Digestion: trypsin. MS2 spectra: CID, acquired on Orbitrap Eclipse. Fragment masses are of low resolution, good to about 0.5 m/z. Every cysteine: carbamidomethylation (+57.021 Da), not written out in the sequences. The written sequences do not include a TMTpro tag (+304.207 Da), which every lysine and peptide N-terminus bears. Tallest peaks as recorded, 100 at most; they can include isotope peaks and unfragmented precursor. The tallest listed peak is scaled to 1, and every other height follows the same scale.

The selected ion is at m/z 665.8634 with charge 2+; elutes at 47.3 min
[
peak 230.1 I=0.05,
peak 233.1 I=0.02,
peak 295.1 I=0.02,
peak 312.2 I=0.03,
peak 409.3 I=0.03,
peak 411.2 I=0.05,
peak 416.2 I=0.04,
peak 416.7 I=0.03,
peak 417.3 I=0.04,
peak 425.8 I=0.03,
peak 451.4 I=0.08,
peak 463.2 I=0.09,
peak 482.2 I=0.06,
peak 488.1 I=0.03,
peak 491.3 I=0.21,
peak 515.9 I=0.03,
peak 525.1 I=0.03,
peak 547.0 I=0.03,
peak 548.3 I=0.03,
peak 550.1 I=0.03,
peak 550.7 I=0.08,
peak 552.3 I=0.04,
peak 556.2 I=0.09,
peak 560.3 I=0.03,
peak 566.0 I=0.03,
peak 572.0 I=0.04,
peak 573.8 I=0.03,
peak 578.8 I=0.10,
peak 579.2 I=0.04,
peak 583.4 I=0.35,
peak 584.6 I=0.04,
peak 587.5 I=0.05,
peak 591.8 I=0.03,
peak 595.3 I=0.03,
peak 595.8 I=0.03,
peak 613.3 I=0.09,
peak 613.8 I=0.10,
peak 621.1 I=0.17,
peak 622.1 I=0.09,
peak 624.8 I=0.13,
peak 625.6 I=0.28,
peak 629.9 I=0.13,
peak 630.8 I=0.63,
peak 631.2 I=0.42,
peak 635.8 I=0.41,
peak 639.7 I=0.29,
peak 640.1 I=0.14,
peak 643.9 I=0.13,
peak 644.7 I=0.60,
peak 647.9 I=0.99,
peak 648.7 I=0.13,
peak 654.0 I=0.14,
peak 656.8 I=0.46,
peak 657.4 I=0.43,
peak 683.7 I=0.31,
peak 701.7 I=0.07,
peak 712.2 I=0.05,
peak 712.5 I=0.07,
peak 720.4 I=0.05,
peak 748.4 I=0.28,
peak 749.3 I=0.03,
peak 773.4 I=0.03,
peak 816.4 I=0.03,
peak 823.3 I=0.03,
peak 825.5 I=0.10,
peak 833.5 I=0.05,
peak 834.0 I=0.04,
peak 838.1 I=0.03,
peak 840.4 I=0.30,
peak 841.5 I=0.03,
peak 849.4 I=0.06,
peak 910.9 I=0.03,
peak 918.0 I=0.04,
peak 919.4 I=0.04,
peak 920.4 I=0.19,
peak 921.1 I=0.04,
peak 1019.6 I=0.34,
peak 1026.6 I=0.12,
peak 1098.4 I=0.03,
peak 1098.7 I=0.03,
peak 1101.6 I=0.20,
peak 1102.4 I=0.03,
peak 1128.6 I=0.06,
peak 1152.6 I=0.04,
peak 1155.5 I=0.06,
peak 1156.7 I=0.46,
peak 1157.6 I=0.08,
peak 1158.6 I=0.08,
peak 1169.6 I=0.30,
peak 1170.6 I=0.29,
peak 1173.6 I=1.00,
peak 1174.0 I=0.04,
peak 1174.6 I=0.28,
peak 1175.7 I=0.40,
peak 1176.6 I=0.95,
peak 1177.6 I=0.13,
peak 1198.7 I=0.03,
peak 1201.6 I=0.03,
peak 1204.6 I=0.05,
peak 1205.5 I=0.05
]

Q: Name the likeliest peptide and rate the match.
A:
1) WQETAVHR: very strong

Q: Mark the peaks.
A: y2+ 312.2 | y3+ 411.2 | a1+ 463.2 | y4+ 482.2 | b1+ 491.3 | y5+ 583.4 | precursor-H2O++ 656.8 | a3+ 720.4 | b3+ 748.4 | b3+ isotope 749.3 | y7+ 840.4 | y7+ isotope 841.5 | b4+ 849.4 | b5+ 920.4 | b6+ 1019.6 | a7+ 1128.6 | b7+ 1156.7 | b7+ isotope 1157.6